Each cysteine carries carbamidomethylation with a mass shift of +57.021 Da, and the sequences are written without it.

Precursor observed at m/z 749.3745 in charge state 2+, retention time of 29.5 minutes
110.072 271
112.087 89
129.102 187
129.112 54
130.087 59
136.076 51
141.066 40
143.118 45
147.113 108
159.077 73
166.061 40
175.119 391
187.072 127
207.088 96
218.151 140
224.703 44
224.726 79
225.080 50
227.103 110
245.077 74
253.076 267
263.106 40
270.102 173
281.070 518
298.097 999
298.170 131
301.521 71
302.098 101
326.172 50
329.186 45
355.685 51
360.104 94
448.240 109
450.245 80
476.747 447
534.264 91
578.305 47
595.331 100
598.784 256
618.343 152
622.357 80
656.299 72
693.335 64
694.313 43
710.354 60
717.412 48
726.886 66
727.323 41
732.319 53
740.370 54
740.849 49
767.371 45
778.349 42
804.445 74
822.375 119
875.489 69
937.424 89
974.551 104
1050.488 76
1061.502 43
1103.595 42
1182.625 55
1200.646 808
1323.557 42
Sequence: CHPEVASVGITEAK
Estimated confidence: firm
Calculated mass: 1496.7293 Da; Precursor error: +3.4 ppm; Share of listed intensity explained: 48%; From protein: Dihydrolipoyl dehydrogenase (lpdA, A0ABY6I409); Protein positions: 347-360; Organism: Streptomyces peucetius; Termini: one end was not made by the enzyme
Peaks accounted for: 298.10 -> b2; 1200.65 -> y12; 110.07 -> immonium H; 129.10 -> y1-18; 270.10 -> a2; 618.34 -> y6; 218.15 -> y2; 227.10 -> int. PE; 448.24 -> y4; 147.11 -> y1; 974.55 -> y10; 937.42 -> b9; 804.45 -> y8; 159.08 -> int. AS; 875.49 -> y9; 130.09 -> y1-17; 1182.63 -> y12-18; 740.37 -> p-18^2; 326.17 -> int. PEV; 740.85 -> p-17^2; 717.41 -> y7; 329.19 -> y3-18; 1103.60 -> y11; 141.07 -> int. AS-18

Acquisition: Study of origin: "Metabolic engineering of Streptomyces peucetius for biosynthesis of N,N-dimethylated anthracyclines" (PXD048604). Sample origin: Streptomyces peucetius subsp. caesius. Enzyme used for proteolysis: trypsin. Data were collected with HCD fragmentation on Q Exactive HF.